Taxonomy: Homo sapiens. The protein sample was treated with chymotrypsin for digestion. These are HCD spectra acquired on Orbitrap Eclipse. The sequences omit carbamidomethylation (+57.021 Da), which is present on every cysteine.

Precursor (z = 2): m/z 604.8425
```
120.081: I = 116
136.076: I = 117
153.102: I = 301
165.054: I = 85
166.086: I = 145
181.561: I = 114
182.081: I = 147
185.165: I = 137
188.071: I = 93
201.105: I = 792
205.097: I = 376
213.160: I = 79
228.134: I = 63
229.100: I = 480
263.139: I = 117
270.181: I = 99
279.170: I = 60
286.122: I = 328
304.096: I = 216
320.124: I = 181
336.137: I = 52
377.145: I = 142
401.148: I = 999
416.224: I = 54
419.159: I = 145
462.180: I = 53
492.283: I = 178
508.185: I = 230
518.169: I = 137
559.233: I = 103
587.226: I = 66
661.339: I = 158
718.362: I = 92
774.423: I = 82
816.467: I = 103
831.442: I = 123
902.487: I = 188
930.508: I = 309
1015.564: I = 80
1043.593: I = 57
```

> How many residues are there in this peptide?
11 residues long.

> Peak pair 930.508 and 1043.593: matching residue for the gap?
The interval measures 113.085 and matches leucine or isoleucine (L/I), residue mass 113.084.

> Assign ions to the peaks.
166.086 -> y1 +F; 279.170 -> y2 +L; 213.160 -> b2 +VL; 492.283 -> b5 +AAH; 816.467 -> b8 +PNL; 930.508 -> b9 +N; 1043.593 -> b10 +L; 185.165 -> a2; 120.081 -> imm F

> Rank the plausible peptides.
VLAAHPNLNLF (98%)

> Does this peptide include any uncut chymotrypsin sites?
It contains 3, located after L2, L8 and L10.

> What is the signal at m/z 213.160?
Assignment for m/z 213.160: b2, i.e. the first 2 residues (VL), charge 1+.

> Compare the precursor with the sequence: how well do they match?
The theoretical value, m/z 604.8429, yields a relative error of -0.7 ppm.